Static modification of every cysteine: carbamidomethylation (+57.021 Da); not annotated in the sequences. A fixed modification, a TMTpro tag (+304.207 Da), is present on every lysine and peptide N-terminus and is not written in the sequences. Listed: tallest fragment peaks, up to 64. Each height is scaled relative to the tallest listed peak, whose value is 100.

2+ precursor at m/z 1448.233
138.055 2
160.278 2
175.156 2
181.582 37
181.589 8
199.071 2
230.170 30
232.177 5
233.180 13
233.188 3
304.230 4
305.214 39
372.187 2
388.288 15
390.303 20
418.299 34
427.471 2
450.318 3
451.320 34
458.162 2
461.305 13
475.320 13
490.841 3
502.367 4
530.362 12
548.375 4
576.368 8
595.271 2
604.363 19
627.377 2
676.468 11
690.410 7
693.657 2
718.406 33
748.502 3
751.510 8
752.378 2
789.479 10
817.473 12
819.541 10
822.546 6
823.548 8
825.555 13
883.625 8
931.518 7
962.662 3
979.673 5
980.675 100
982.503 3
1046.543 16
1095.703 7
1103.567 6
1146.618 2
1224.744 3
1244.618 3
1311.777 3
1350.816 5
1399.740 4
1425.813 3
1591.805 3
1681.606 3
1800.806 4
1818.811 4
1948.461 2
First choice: LGENVNDGAS(ph)ENSEDPKK
Estimated confidence: almost certain, 98%
Elemental formula: C100[13C]21H199N26[15N]6O46P; Theoretical neutral mass: 2894.4480 Da; Intensity explained: 61%
Peak annotations:
- y1, 451.320
- y2, 883.625
- y3, 980.675
- y4, 1095.703
- y5, 1224.744
- y6, 1311.777
- y7, 1425.813
- b1, 418.299
- b2, 475.320
- b3, 604.363
- b4, 718.406
- b5, 817.473
- b6, 931.518
- b7, 1046.543
- b8, 1103.567
- y3-H2O, 962.662
- a1, 390.303
- a3, 576.368
- a4, 690.410
- a5, 789.479
- PK-CO internal, 502.367
- PK internal, 530.362
- whole tag, 305.214

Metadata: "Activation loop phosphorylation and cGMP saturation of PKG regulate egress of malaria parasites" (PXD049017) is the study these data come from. Biological source: Plasmodium falciparum 3D7. The study examines how stimulation loop phosphorylation (T695) and cGMP binding regulate the Plasmodium falciparum cGMP-dependent protein kinase PKG during egress. Schizonts from a PKG-GFP control line and rapamycin-treated T695A and T695E mutant lines were synchronised with compound 2, released for 15 minutes, and profiled by TMTpro 18-plex phosphoproteomics. All conditions are mixed in each run. Proteolysis: trypsin. For these measurements the instrument was Orbitrap Eclipse and fragmentation was done by HCD.